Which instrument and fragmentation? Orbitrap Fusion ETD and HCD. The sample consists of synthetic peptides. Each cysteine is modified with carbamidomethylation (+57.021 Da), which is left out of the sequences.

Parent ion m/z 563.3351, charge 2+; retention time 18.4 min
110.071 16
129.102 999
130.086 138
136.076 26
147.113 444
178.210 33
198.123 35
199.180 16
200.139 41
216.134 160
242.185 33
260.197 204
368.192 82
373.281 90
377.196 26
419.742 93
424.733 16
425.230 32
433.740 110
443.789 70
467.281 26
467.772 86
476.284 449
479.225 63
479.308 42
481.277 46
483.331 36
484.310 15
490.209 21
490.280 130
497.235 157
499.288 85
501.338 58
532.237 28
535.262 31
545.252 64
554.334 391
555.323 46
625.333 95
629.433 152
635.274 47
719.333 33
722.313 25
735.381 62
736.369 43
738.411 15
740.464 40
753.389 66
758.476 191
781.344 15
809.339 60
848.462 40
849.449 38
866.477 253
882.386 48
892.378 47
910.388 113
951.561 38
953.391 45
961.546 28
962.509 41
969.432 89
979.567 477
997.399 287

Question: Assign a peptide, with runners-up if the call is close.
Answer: (pyro)-QGAKEKQLLK
P(correct): 99%

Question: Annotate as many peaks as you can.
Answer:
129.102 → y1-H2O
130.086 → y1-NH3
147.113 → y1
200.139 → int. AK
242.185 → y2-H2O
260.197 → y2
368.192 → b4
373.281 → y3
377.196 → b7 2+
424.733 → b8-H2O 2+
425.230 → b8-NH3 2+
433.740 → b8 2+
443.789 → y7 2+
479.225 → b5-H2O
479.308 → y8 2+
481.277 → b9-H2O 2+
483.331 → y4-H2O
484.310 → y4-NH3
490.280 → b9 2+
497.235 → b5
499.288 → int. EKQL
501.338 → y4
554.334 → precursor-H2O 2+
625.333 → b6
629.433 → y5
735.381 → b7-H2O
736.369 → b7-NH3
740.464 → y6-H2O
753.389 → b7
758.476 → y6
848.462 → b8-H2O
849.449 → b8-NH3
866.477 → b8
961.546 → b9-H2O

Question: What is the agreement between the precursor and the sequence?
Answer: +0.3 ppm, based on a calculated m/z of 563.3350.

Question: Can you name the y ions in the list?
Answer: y1, y2, y3, y4, y5, y6, y7 and y8.

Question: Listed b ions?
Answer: b4, b5, b6, b7, b8 and b9.

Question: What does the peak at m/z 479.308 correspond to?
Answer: m/z 479.308 corresponds to y8 2+, i.e. the last 8 residues (AKEKQLLK), charge 2+.